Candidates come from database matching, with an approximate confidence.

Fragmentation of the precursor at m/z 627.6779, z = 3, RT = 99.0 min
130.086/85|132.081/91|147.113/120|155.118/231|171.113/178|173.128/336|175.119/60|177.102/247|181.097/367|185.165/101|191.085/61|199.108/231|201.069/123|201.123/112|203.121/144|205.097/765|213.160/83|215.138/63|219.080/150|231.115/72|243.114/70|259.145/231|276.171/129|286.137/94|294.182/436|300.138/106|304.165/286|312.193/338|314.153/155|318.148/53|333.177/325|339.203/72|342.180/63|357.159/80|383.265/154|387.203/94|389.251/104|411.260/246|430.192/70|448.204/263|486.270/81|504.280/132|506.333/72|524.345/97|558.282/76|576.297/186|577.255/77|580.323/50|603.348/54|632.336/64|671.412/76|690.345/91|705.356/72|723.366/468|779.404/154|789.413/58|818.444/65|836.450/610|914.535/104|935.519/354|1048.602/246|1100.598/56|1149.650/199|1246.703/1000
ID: FGVMSIPTLVLFKDGEK (99%)
Modifications: none
Cleavages seen: 12 of 16
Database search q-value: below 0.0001
Taxon: Priestia megaterium
Precursor neutral mass: 1880.012 Da
Labelled peaks: y1-NH3 = 130.086, y1 = 147.113, internal PT-CO = 171.113, internal SI-CO = 173.128, a2 = 177.102, internal PT-H2O = 181.097, internal LV-CO = 185.165, internal MS-CO = 191.085, internal PT = 199.108, internal MS-H2O = 201.069, internal SI = 201.123, internal VM-CO = 203.121, b2 = 205.097, internal LV = 213.160, internal TL = 215.138, internal MS = 219.080, internal VM = 231.115, a3 = 276.171, internal IPT-H2O = 294.182, internal VMS-H2O = 300.138, b3 = 304.165, internal IPT = 312.193, internal VMS = 318.148, y3 = 333.177, internal PTLV = 411.260, y4-H2O = 430.192, y4 = 448.204, internal LFKD = 504.280, internal PTLVL = 524.345, y5-H2O = 558.282, y5 = 576.297, internal PTLVLF = 671.412, y6-H2O = 705.356, y6 = 723.366, y7-H2O = 818.444, y7 = 836.450, y8 = 935.519, y9 = 1048.602, y10 = 1149.650, y11 = 1246.703

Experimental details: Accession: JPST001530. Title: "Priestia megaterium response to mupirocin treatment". The sample was prepared from Priestia megaterium NBRC 15308 = ATCC 14581. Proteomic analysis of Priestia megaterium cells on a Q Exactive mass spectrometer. Digestion enzyme: trypsin. The experiment used Q Exactive as its mass spectrometer.